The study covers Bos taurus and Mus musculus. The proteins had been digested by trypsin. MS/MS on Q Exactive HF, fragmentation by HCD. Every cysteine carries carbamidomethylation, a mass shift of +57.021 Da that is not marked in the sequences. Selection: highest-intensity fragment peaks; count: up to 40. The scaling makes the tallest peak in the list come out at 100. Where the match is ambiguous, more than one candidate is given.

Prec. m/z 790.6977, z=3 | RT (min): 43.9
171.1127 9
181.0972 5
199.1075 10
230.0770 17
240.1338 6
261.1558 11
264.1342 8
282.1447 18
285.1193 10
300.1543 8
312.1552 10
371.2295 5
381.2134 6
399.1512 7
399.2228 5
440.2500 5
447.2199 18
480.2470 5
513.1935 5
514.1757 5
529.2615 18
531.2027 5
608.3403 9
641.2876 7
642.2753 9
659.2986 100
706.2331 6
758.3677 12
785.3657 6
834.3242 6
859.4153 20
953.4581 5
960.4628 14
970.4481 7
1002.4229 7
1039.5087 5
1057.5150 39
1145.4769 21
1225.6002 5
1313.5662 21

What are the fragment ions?
261.1558 is y2+ | 447.2199 is y4+ | 659.2986 is y6+ | 758.3677 is y7+ | 859.4153 is y8+ | 960.4628 is y9+ | 1057.5150 is y10+ | 529.2615 is y10++ | 1225.6002 is y12+ | 230.0770 is b3+ | 706.2331 is b7+ | 834.3242 is b8+ | 1145.4769 is b11+ | 1313.5662 is b13+ | 641.2876 is y6-H2O+ | 642.2753 is y6-NH3+ | 1039.5087 is y10-H2O+ | 953.4581 is y18-NH3++ | 171.1127 is int(PT-CO) | 181.0972 is int(PT-H2O) | 199.1075 is int(PT) | 282.1447 is int(PTT-H2O) | 300.1543 is int(PTT) | 312.1552 is int(PVD) | 399.1512 is int(PDGE) | 399.2228 is int(PTTV) | 440.2500 is int(KPVD) | 480.2470 is int(PVDPA) | 513.1935 is int(PDGEN)

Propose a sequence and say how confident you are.
GGDMSEEKPVDPAPTTVPDGENK
Estimated confidence: almost certain

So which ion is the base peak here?
The peak at m/z 659.2986 is assigned to y6+, which represents the last 6 residues (PDGENK), charge 1+.

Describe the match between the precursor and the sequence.
A theoretical m/z of 790.6970 puts the error at +0.8 ppm.